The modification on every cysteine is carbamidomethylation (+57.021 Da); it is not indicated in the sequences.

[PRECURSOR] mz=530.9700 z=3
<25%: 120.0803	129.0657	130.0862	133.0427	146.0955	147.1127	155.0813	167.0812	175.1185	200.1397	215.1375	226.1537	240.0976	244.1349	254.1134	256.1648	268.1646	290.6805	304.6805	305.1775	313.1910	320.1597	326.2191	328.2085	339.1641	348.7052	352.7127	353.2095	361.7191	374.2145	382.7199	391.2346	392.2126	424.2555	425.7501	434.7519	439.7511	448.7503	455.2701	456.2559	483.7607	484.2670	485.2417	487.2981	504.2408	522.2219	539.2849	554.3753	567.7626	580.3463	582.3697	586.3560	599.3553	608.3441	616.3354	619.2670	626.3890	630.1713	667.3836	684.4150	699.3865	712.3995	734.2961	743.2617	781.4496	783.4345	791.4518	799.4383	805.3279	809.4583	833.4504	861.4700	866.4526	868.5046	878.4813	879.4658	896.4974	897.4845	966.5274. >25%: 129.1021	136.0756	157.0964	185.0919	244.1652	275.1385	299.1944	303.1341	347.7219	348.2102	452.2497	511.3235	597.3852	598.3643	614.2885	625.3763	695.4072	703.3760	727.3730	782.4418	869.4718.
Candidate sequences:
* (+43.01)-KRPSLPSSPSPGLPK - 70%
* K(+43.01)RPSLPSSPSPGLPK - 20%
The site of the modification is ambiguous.
Protein match: Transforming growth factor beta-1-induced transcript 1 protein (TGFB1I1, O43294) | Species: Homo sapiens
Fragment matches for the first candidate: y_1-H2O at 129.1021 | y_1-NH3 at 130.0862 | y_1 at 147.1127 | internal PG at 155.0813 | internal PS-CO at 157.0964 | internal PS-H2O at 167.0812 | internal PS at 185.0919 | y_2-H2O at 226.1537 | y_2 at 244.1652 | y_5(2+) at 256.1648 | internal PGL at 268.1646 | b_5-NH3(2+) at 304.6805 | b_5(2+) at 313.1910 | b_2 at 328.2085 | internal PSPG at 339.1641 | y_7(2+) at 348.2102 | b_6-H2O(2+) at 352.7127 | b_6-NH3(2+) at 353.2095 | b_6(2+) at 361.7191 | y_8-H2O(2+) at 382.7199 | b_8-H2O(2+) at 439.7511 | b_8(2+) at 448.7503 | internal PSPGL at 452.2497 | y_10(2+) at 483.7607 | y_10(2+)+i at 484.2670 | y_5 at 511.3235 | y_6-H2O at 580.3463 | a_5 at 597.3852 | b_5-NH3 at 608.3441 | b_5 at 625.3763 | y_7 at 695.4072 | y_8 at 782.4418 | b_7-H2O at 791.4518 | b_7 at 809.4583 | a_8 at 868.5046 | y_9 at 869.4718 | b_8-H2O at 878.4813 | b_8-NH3 at 879.4658 | b_8 at 896.4974 | y_10 at 966.5274

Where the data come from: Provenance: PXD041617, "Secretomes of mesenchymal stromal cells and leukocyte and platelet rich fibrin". This one is from Homo sapiens. Sample conditions: material: L-PRF conditioned medium; extract: conditioned medium, 3 kDa ultrafiltration. The peptides result from digestion with trypsin. Measured on LTQ Orbitrap Elite (HCD).